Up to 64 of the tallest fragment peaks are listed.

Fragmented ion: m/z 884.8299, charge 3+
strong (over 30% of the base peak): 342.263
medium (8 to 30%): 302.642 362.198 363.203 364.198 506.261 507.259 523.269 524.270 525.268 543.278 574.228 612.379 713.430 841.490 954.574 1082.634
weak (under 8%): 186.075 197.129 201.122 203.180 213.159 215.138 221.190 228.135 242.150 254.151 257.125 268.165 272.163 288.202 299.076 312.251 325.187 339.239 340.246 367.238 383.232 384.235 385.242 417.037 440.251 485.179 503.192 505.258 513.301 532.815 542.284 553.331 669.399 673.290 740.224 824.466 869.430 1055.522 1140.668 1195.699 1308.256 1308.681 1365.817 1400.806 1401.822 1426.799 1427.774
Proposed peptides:
1) ADMGGAAVITSVITGLIQLQTPINIR | 0.90
PTMs: none
Formula: C116H202N32O36S
Intensity explained: 32%
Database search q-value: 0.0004
Organism: Echinococcus multilocularis
Neutral mass: 2651.468 Da
Order taken from the database: A1-A6, I9-T14, G15-L16, P22-N24, I25-R26
Assignments: y2 = 288.202 | y5 = 612.379 | y6 = 713.430 | y7 = 841.490 | y8 = 954.574 | y9 = 1082.634 | y10 = 1195.699 | y12 = 1365.817 | b6 = 503.192 | b7 = 574.228 | b8 = 673.290 | y3-H2O = 384.235 | y7-NH3 = 824.466 | y9-H2O 2+ = 532.815 | b6-H2O = 485.179 | b10-H2O = 869.430 | b12-H2O = 1055.522 | internal AAV = 242.150 | internal GGAA = 257.125 | internal PIN = 325.187 | internal AVIT = 385.242 | internal LQTP = 440.251

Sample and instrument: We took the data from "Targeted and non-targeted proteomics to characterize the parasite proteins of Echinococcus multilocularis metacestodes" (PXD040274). The sample was prepared from Echinococcus multilocularis. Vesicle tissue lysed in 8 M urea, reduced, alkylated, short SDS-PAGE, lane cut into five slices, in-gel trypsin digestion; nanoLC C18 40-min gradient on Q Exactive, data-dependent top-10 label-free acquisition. Sample conditions: material: metacestode vesicle tissue; method: nanoLC C18, Q Exactive, data-dependent label-free. Proteins were digested with trypsin. Fragmentation was carried out by HCD.